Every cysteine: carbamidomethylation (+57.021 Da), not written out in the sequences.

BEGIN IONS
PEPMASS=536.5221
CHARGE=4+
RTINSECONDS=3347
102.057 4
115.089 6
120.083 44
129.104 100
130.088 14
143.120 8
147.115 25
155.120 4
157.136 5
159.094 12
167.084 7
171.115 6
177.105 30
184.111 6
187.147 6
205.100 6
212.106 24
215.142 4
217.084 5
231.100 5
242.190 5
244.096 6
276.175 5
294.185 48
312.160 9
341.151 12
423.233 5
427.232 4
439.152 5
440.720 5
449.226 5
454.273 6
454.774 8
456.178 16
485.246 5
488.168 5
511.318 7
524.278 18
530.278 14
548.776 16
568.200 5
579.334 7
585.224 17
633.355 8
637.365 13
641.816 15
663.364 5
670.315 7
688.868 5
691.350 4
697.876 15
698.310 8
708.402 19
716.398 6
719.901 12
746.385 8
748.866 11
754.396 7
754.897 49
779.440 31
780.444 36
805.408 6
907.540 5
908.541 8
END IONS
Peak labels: y(5) (579.334) | y(6) +H (716.398) | y(7)²⁺ +H (427.232) | y(10)²⁺ +GAD (548.776) | y(11)²⁺ +W (641.816) | y(12)²⁺ +V (691.350) | y(13)²⁺ +D (748.866) | y(14)²⁺ +I (805.408) | b(2) +GF (205.100) | a(2) (177.105) | F immonium (120.083) | W immonium (159.094)
Ranked matches:
  GFDTLIDVWGADHHGYIAR	0.99
Mods: none; Calculated mass: 2142.0283 Da; Mass error: +14.4 ppm; Share of listed intensity explained: 20%; Cleavages seen: 9 of 18; Measured neutral mass: 2142.059 Da; Order taken from the database: G1-F2, D3-L5, G10-D12, G15-R19

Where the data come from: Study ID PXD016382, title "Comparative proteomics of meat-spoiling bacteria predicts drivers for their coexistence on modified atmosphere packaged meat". Experimental condition: material: bacterial cells; medium: meat simulation medium; time: exponential growth phase. Protease: trypsin. The instrument was Q Exactive HF-X, and the fragmentation method was HCD.